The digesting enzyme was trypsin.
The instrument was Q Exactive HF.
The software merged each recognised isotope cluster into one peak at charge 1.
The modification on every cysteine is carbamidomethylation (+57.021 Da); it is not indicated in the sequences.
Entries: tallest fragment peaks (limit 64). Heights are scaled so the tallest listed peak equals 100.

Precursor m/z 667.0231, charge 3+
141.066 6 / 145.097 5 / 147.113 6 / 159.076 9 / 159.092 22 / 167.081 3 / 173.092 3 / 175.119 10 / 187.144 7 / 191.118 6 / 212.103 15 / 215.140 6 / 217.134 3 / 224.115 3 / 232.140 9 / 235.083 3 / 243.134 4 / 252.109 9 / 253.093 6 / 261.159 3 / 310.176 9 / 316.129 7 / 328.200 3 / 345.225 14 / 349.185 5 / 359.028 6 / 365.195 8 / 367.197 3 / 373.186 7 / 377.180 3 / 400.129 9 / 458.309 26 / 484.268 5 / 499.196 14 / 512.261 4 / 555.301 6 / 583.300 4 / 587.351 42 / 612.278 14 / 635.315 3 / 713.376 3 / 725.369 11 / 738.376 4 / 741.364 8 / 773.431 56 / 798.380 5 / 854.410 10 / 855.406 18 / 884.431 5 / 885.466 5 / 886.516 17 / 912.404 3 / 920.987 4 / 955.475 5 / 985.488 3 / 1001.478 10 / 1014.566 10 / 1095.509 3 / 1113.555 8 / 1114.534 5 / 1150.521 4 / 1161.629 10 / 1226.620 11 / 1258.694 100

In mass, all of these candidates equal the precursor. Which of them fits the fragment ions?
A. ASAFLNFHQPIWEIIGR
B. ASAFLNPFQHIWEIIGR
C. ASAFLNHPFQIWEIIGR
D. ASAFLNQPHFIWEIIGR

Candidate C, ASAFLNHPFQIWEIIGR. b and y ions matched in the spectrum: 13 for A, 13 for B, 18 for C and 13 for D.

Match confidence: near certain
What each peak is: y10 at 1258.694; y6 at 773.431; y5 at 587.351; y4 at 458.309; imm. W at 159.092; y7 at 886.516; b3-H2O at 212.103; y3 at 345.225; b11 at 1226.620; y1 at 175.119; y9 at 1161.629; y8 at 1014.566; NH internal at 252.109; y2 at 232.140; b2 at 159.076; b7 at 741.364; b10 at 1113.555; LNH internal at 365.195; WE internal at 316.129; PFQ internal at 373.186; EI-CO internal at 215.140; b2-H2O at 141.066; y14^2 at 885.466; a4 at 349.185; EI internal at 243.134; FLNH internal at 512.261; y15^2 at 920.987; FL internal at 261.159; b4 at 377.180; NH-CO internal at 224.115; y3-NH3 at 328.200; b9 at 985.488; a7 at 713.376